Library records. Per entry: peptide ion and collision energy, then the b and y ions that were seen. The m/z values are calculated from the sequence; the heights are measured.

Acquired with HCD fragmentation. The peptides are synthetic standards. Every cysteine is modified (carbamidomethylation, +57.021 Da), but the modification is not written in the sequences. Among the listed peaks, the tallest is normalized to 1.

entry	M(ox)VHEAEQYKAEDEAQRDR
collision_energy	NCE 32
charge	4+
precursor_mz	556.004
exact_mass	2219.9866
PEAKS
175.1190 0.18 [y1]
247.1111 0.06 [b2]
323.1750 0.18 [y5²⁺]
357.1498 0.02 [b6²⁺]
384.1700 0.08 [b3]
387.6963 0.41 [y6²⁺]
406.5338 0.06 [y10³⁺]
421.1791 0.02 [b7²⁺]
445.2097 0.08 [y7²⁺]
460.8883 0.06 [y11³⁺]
503.5745 0.04 [y12³⁺]
509.7310 0.14 [y8²⁺]
513.2126 0.04 [b4]
545.2496 1.00 [y9²⁺]
546.5886 0.02 [y13³⁺]
570.2677 0.14 [y14³⁺]
584.2497 0.06 [b5]
602.2768 0.04 [b10²⁺]
609.2971 0.39 [y10²⁺]
613.2819 0.20 [y15³⁺]
658.9682 0.73 [y16³⁺]
682.9656 0.04 [b17³⁺]
690.8287 0.22 [y11²⁺]
691.9910 0.04 [y17³⁺]
713.2923 0.10 [b6]
724.3115 0.06 [b12²⁺]
754.8580 0.06 [y12²⁺]
819.3793 0.04 [y13²⁺]
841.3509 0.10 [b7]
854.8979 0.12 [y14²⁺]
919.4192 0.08 [y15²⁺]
1004.4142 0.04 [b8]

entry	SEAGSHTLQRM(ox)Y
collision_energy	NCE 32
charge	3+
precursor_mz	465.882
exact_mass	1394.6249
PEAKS
182.0812 0.07 [y1]
217.0819 1.00 [b2]
288.1190 0.04 [b3]
329.1166 0.05 [y2]
482.7371 0.36 [y7²⁺]
526.2531 0.11 [y8²⁺]
554.7639 0.29 [y9²⁺]
590.2824 0.82 [y10²⁺]
613.2762 0.34 [y4]
654.8037 0.08 [y11²⁺]
726.3604 0.40 [y5]
827.4080 0.65 [y6]
964.4669 0.06 [y7]

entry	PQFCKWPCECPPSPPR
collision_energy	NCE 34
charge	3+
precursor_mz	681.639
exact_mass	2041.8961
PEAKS
175.1190 0.20 [y1]
226.1186 0.52 [b2]
272.1717 0.03 [y2]
277.1583 0.14 [y5²⁺]
325.6847 0.28 [y6²⁺]
369.2245 0.18 [y3]
373.1870 0.09 [b3]
456.2565 0.09 [y4]
533.2177 0.07 [b4]
550.2366 0.05 [y9²⁺]
553.3093 0.52 [y5]
598.7630 0.12 [y10²⁺]
650.3621 1.00 [y6]
661.3126 0.06 [b5]
810.3927 0.26 [y7]
847.3920 0.10 [b6]
939.4353 0.14 [y8]
1099.4659 0.13 [y9]
1196.5187 0.75 [y10]
1382.5980 0.12 [y11]

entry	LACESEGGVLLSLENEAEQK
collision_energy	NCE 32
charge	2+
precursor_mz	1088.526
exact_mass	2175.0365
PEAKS
147.1128 0.05 [y1]
185.1284 0.11 [b2]
275.1714 0.19 [y2]
345.1591 0.40 [b3]
404.2140 0.15 [y3]
474.2017 0.14 [b4]
475.2511 0.38 [y4]
561.2337 0.06 [b5]
604.2937 0.19 [y5]
690.2763 0.04 [b6]
718.3366 0.42 [y6]
747.2978 0.02 [b7]
804.3193 0.16 [b8]
847.3792 0.38 [y7]
903.3876 0.19 [b9]
960.4633 0.31 [y8]
996.4650 0.02 [y18²⁺]
1016.4717 0.09 [b10]
1047.4952 1.00 [y9]
1129.5558 0.04 [b11]
1160.5793 0.54 [y10]
1273.6635 0.68 [y11]
1372.7318 0.11 [y12]
1429.7533 0.18 [y13]
1486.7748 0.38 [y14]
1615.8174 0.10 [y15]
1702.8494 0.18 [y16]

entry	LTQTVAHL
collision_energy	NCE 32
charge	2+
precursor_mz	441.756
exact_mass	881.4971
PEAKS
132.1019 0.04 [y1]
215.1390 0.25 [b2]
220.1368 0.02 [y4²⁺]
269.1608 1.00 [y2]
270.6606 0.01 [y5²⁺]
334.6899 0.02 [y6²⁺]
340.1979 0.65 [y3]
376.2085 0.10 [b7²⁺]
385.2138 0.04 [y7²⁺]
439.2664 0.26 [y4]
540.3140 0.54 [y5]
668.3726 0.22 [y6]
751.4097 0.07 [b7]
769.4203 0.30 [y7]

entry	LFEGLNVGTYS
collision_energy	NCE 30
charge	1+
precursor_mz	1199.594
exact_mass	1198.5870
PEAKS
261.1598 0.82 [b2]
269.1132 0.26 [y2]
370.1609 0.06 [y3]
390.2024 0.39 [b3]
427.1823 0.16 [y4]
447.2238 0.97 [b4]
526.2507 0.20 [y5]
560.3079 0.34 [b5]
640.2937 0.16 [y6]
674.3508 0.65 [b6]
773.4192 1.00 [b7]
830.4407 0.09 [b8]
931.4883 0.05 [b9]
1094.5516 0.03 [b10]

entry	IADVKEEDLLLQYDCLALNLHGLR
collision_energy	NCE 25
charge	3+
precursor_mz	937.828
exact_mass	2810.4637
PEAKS
175.1190 0.29 [y1]
185.1284 0.17 [b2]
288.2030 0.10 [y2]
300.1554 0.52 [b3]
345.2245 0.90 [y3]
355.2088 0.14 [y6²⁺]
399.2238 0.42 [b4]
411.7509 0.15 [y7²⁺]
447.2694 0.24 [y8²⁺]
450.7191 0.03 [b8²⁺]
482.2834 0.70 [y4]
503.8115 0.05 [y9²⁺]
507.2611 0.10 [b9²⁺]
527.3188 0.09 [b5]
563.8032 0.27 [b10²⁺]
583.8268 0.47 [y10²⁺]
595.3674 0.29 [y5]
620.3452 0.25 [b11²⁺]
641.3403 0.23 [y11²⁺]
656.3614 0.21 [b6]
684.3745 0.32 [b12²⁺]
709.4104 0.82 [y6]
722.8719 0.54 [y12²⁺]
765.9061 0.14 [b13²⁺]
785.4039 0.17 [b7]
786.9012 0.61 [y13²⁺]
822.4944 0.79 [y7]
823.4196 0.14 [b14²⁺]
843.4432 0.49 [y14²⁺]
893.5316 1.00 [y8]
899.9853 0.24 [y15²⁺]
903.4349 0.18 [b15²⁺]
956.5273 0.47 [y16²⁺]
959.9770 0.14 [b16²⁺]
995.4955 0.22 [b17²⁺]
1006.6156 0.37 [y9]
1013.5150 0.63 [b9]
1014.0408 0.22 [y17²⁺]
1052.0376 0.07 [b18²⁺]
1078.5620 0.29 [y18²⁺]
1109.0590 0.08 [b19²⁺]
1126.5990 0.91 [b10]
1143.0834 0.96 [y19²⁺]
1165.6011 0.12 [b20²⁺]
1166.6462 0.39 [y10]
1207.1309 0.76 [y20²⁺]
1234.1305 0.42 [b21²⁺]
1239.6831 0.59 [b11]
1256.6650 0.12 [y21²⁺]
1262.6412 0.07 [b22²⁺]
1281.6732 0.57 [y11]
1314.1785 0.14 [y22²⁺]
1319.1832 0.17 [b23²⁺]
1349.6970 0.03 [y23²⁺]
1367.7417 0.28 [b12]
1444.7366 0.51 [y12]
1530.8051 0.05 [b13]
1572.7952 0.23 [y13]
1645.8319 0.14 [b14]
1685.8792 0.09 [y14]
1805.8625 0.04 [b15]

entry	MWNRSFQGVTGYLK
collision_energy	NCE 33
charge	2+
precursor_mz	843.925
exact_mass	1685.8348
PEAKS
147.1128 1.00 [y1]
260.1969 0.95 [y2]
318.1271 0.15 [b2]
423.2602 0.22 [y3]
432.1700 0.03 [b3]
480.2816 0.48 [y4]
504.2294 0.24 [b8²⁺]
553.7637 0.16 [b9²⁺]
581.3293 0.57 [y5]
588.2711 0.16 [b4]
604.2875 0.17 [b10²⁺]
632.7982 0.23 [b11²⁺]
675.3032 0.09 [b5]
680.3978 0.04 [y6]
685.3647 0.09 [y12²⁺]
714.3299 0.07 [b12²⁺]
737.4192 0.24 [y7]
770.8719 0.03 [b13²⁺]
778.4044 0.10 [y13²⁺]
822.3716 0.15 [b6]
865.4778 0.05 [y8]
950.4301 0.46 [b7]
1007.4516 0.40 [b8]
1012.5462 0.07 [y9]
1099.5782 0.13 [y10]
1106.5200 0.54 [b9]
1207.5677 0.24 [b10]
1255.6793 0.04 [y11]
1264.5891 0.81 [b11]
1369.7223 0.07 [y12]
1427.6525 0.72 [b12]
1540.7366 0.29 [b13]

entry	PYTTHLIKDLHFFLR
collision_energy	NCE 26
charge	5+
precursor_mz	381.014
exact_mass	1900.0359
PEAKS
175.1190 0.23 [y1]
218.1394 0.04 [y3²⁺]
261.1234 0.15 [b2]
288.2030 0.87 [y2]
291.6736 0.25 [y4²⁺]
300.6425 0.28 [b5²⁺]
316.5081 0.01 [y7³⁺]
318.8517 0.02 [b8³⁺]
357.1845 0.35 [b6²⁺]
359.2064 0.01 [y8³⁺]
360.2030 0.61 [y5²⁺]
362.1711 0.06 [b3]
396.9011 0.06 [y9³⁺]
413.7265 0.10 [b7²⁺]
416.7451 0.45 [y6²⁺]
434.5958 0.12 [y10³⁺]
435.2714 1.00 [y3]
440.5751 0.51 [b11³⁺]
463.2187 0.04 [b4]
474.2585 0.51 [y7²⁺]
477.7740 0.02 [b8²⁺]
480.2821 0.43 [y11³⁺]
489.5979 0.13 [b12³⁺]
513.9647 0.24 [y12³⁺]
535.2875 0.04 [b9²⁺]
538.3060 0.36 [y8²⁺]
547.6472 0.52 [y13³⁺]
582.3398 0.75 [y4]
594.8480 0.18 [y9²⁺]
600.2776 0.31 [b5]
651.3901 0.14 [y10²⁺]
660.3589 0.04 [b11²⁺]
713.3617 0.11 [b6]
719.3987 0.13 [y5]
719.9195 0.07 [y11²⁺]
832.4828 0.04 [y6]
947.5098 0.06 [y7]
1075.6047 0.02 [y8]